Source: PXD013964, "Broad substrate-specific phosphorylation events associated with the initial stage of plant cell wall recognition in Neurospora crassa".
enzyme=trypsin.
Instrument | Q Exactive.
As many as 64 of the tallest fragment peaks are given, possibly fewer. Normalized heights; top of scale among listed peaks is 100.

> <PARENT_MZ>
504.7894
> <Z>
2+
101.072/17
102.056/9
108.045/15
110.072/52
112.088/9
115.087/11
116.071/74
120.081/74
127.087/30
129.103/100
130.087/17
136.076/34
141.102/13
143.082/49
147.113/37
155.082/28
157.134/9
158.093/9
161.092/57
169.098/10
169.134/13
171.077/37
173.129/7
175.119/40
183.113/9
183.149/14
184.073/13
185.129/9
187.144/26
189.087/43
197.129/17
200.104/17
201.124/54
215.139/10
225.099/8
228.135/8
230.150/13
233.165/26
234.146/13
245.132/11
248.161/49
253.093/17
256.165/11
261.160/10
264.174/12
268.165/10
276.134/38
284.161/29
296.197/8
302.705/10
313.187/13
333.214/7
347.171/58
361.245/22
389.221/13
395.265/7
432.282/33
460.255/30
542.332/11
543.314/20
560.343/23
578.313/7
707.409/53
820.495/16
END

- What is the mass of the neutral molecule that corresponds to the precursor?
  The m/z less the proton mass (1.00728), all multiplied by 2, is 1007.564 Da.

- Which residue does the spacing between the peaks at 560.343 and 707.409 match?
  For a gap of 147.066, the match is phenylalanine (F), with residue mass 147.068.

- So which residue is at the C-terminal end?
  It is lysine (K).

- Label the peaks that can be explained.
  147.11 y1 +K | 248.16 y2 +T | 361.25 y3 +I | 432.28 y4 +A | 560.34 y5 +Q | 707.41 y6 +F | 820.50 y7 +L | 189.09 b2 +ST | 129.10 y1-H2O | 130.09 y1-NH3 | 230.15 y2-H2O | 542.33 y5-H2O | 543.31 y5-NH3 | 171.08 b2-H2O | 284.16 b3-H2O | 161.09 a2 | 313.19 int QAI | 347.17 int FQA | 389.22 int LFQ | 460.26 int LFQA | 101.07 imm. Q | 120.08 imm. F

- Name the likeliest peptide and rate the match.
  {"STLFQAITK": "99%"}

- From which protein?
  Obg-like ATPase 1 (NCU02044, Q7SF34), residues 34 to 42.

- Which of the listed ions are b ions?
  b2.